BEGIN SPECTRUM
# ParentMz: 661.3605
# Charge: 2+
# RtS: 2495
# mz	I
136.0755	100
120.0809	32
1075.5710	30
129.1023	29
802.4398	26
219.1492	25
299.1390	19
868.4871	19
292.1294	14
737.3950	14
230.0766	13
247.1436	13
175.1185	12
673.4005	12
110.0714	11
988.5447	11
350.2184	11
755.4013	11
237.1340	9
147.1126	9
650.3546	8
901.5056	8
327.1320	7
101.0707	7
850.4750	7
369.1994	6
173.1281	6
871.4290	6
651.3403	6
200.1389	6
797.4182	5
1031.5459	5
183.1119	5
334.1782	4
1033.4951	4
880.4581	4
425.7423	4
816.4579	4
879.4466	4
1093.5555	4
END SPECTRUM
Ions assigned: Imm-Q at 101.0707; Imm-F at 120.0809; y1 at 175.1185; a2 at 219.1492; b2 at 247.1436; b3 at 334.1782; y6 at 673.4005; y7 at 802.4398; y8 at 901.5056; y9 at 988.5447; y10 at 1075.5710
What it could be:
1) VFSSVESQALVR (confident, 99%)
Theoretical neutral mass: 1320.7038 Da; Share of listed intensity explained: 34%; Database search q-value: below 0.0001; Neutral mass: 1320.706 Da; Stretches of unproven order: V1-F2, S7-V11

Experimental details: In terms of species, the sample is from Maribacter sp. MAR_2009_72. Protease for the digest: trypsin. How were the spectra acquired? On Q Exactive HF, using HCD.